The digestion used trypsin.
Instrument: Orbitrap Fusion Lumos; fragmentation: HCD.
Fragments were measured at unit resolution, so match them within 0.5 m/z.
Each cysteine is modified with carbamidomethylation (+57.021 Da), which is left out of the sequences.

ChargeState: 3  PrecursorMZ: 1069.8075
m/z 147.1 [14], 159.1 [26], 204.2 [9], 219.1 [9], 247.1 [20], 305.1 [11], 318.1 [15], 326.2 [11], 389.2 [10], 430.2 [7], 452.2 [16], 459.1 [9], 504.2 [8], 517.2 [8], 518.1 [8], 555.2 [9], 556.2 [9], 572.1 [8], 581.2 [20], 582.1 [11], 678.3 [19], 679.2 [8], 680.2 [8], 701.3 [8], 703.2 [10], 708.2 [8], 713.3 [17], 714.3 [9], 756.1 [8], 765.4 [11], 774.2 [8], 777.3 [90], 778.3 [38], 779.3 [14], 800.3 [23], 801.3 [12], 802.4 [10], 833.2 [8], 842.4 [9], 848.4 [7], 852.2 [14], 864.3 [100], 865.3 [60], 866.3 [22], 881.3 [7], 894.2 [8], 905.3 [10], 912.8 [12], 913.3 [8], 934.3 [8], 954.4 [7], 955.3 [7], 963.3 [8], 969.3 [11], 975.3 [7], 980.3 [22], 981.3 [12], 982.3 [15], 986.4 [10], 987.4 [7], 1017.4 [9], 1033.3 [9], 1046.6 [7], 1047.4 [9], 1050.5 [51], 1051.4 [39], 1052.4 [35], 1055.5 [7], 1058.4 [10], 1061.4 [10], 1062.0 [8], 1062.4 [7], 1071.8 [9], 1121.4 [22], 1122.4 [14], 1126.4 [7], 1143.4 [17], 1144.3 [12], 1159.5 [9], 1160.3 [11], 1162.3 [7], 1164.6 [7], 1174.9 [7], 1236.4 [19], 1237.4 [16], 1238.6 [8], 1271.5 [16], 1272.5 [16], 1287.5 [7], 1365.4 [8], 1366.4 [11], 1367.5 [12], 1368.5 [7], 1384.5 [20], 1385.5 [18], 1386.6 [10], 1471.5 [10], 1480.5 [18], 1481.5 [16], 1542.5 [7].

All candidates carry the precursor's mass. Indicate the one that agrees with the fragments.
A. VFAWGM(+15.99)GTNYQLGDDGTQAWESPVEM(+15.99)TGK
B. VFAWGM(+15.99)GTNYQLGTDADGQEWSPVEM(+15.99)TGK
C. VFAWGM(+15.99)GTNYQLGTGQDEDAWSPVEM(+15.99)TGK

Option: C; peptide: VFAWGM(+15.99)GTNYQLGTGQDEDAWSPVEM(+15.99)TGK. A count of matched b and y ions gives 23 for A, 26 for B and 29 for C.

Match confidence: confident, 99%
Explained peaks: y8 (864.3) | y7 (777.3) | y8 13C (865.3) | y9 (1050.5) | y9 13C (1051.4) | y7 13C (778.3) | immonium W (159.1) | b15²⁺ (800.3) | b9 (980.3) | y10 (1121.4) | y5 (581.2) | b12 (1384.5) | b2 (247.1) | y11 (1236.4) | y13 (1480.5) | b12 13C (1385.5) | b10 (1143.4) | y4 (452.2) | y13 13C (1481.5) | y11 13C (1237.4) | b11 (1271.5) | b3 (318.1) | y1 (147.1) | y10 13C (1122.4) | y17²⁺ or b17-H2O²⁺ (912.8) | b10 13C (1144.3) | b9 13C (981.3) | b12-NH3 (1367.5) | y3 (305.1) | b7 (765.4) | y5 13C (582.1) | b18²⁺ (986.4) | y7²⁺ (389.2) | y19²⁺ or y9-NH3 (1033.3) | y2 (204.2) | a2 (219.1) | y6 (680.2) | b6 (708.2) | b9-NH3 (963.3) | y12 (1365.4) | b4 (504.2) | y15²⁺ (833.2) | b10-NH3 (1126.4) | b8-H2O (848.4) | b14 (1542.5) | b12-NH3 13C (1368.5)